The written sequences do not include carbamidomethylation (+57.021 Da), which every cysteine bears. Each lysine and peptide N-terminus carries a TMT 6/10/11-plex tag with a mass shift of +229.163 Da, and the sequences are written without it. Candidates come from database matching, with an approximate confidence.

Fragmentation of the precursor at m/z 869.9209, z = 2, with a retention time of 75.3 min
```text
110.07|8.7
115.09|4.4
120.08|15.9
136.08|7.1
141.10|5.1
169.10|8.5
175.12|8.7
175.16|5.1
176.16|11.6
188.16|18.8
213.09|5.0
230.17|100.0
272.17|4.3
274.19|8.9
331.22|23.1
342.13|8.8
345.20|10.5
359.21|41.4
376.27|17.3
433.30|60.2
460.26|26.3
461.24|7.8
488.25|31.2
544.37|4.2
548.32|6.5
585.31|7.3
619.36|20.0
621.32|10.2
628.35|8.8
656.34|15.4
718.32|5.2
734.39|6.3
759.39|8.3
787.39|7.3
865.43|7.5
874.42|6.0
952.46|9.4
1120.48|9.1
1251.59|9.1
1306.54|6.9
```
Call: EEPAMSMDAN(deam)GK [0.99]
Modified residues: deamidation on N10; Molecular formula: C66[13C]8H121N15[15N]2O26S2; Calculated mass: 1737.8319 Da; Bond coverage: 11 of 11; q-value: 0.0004; Precursor neutral mass: 1737.827 Da
Peak assignments:
376.27	y1 +K
433.30	y2 +G
548.32	y3 +N(deam)
619.36	y4 +A
734.39	y5 +D
865.43	y6 +M
952.46	y7 +S
1251.59	y10 +PAM
359.21	b1 +E
488.25	b2 +E
585.31	b3 +P
656.34	b4 +A
787.39	b5 +M
874.42	b6 +S
1120.48	b8 +MD
1306.54	b10 +AN(deam)
331.22	a1
460.26	a2
628.35	a4
759.39	a5
141.10	PA-CO internal
169.10	PA internal
230.17	tag ion

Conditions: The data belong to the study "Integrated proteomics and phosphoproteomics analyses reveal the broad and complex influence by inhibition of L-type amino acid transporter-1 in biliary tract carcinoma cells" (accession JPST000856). The specimen is from Homo sapiens. The sample: strain: KKU-213; material: biliary tract cancer cells; extract: whole proteome. Protease used: trypsin. The peptides were measured on Q Exactive.